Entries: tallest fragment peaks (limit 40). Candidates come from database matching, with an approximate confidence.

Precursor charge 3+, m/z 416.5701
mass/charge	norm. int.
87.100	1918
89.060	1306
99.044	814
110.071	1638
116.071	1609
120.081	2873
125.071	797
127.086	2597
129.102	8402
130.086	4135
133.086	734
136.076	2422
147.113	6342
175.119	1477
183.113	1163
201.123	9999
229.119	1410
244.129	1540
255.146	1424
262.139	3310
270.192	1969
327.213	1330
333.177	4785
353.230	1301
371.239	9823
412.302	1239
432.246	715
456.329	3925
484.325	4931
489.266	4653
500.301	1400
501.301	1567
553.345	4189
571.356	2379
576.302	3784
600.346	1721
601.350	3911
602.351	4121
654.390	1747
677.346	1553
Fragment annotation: 147.113 -> y1 +K | 262.139 -> y2 +D | 333.177 -> y3 +A | 432.246 -> y4 +V | 489.266 -> y5 +G | 576.302 -> y6 +S | 677.346 -> y7 +T | 270.192 -> b2 +RI | 371.239 -> b3 +T | 484.325 -> b4 +I | 571.356 -> b5 +S | 129.102 -> y1-18 | 130.086 -> y1-17 | 244.129 -> y2-18 | 127.086 -> b2-17^2+ | 353.230 -> b3-18 | 553.345 -> b5-18 | 654.390 -> b6-18 | 456.329 -> a4 | 183.113 -> int. IS-18 | 201.123 -> int. IS
Peptide: RITISTSGVADK
Certainty: 99%
Calculated mass: 1246.6881 Da; Intensity explained: 71%; Backbone bonds with an ion: 10 of 11; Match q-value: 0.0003; Species: Helicobacter pylori; Observed mass: 1246.688 Da

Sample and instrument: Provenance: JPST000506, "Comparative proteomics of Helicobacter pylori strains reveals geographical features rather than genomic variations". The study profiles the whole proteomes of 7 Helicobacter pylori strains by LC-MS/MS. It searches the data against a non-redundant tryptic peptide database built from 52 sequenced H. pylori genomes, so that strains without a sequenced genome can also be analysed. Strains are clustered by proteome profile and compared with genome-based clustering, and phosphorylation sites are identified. Recorded for this sample: organism: Helicobacter pylori. Protein cleavage by trypsin.